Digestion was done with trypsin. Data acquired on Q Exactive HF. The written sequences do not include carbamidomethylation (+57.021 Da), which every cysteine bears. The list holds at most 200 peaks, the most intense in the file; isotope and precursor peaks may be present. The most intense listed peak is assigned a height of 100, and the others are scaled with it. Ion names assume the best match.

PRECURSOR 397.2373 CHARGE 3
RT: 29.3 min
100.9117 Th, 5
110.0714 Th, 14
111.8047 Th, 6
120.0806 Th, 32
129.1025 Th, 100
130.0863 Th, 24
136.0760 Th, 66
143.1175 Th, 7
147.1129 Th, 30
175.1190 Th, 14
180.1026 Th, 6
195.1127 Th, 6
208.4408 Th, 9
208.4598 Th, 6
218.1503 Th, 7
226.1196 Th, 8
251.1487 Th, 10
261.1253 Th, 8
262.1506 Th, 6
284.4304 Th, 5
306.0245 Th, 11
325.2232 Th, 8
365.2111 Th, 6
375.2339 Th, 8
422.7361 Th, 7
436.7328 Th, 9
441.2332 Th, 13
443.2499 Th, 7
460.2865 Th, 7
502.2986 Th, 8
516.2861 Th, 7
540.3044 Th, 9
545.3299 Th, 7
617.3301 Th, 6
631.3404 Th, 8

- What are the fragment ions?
  147.1129 = y1+ +K, 218.1503 = y2+ +A, 460.2865 = y4+ +NK, 195.1127 = b3++ +KLM[Oxidation], 502.2986 = b4+ +L, 617.3301 = b5+ +D, 422.7361 = b7++ +LN, 129.1025 = y1-H2O+, 130.0863 = y1-NH3+, 325.2232 = b3-CH4SO+

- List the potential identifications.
  KLM[Oxidation]LDLNKAK
How sure: 0.99

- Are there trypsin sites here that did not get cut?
  Uncut after K1 and K8; total 2.

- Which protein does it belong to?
  Trifunctional enzyme subunit beta, mitochondrial (HADHB, P55084), residues 181 to 190.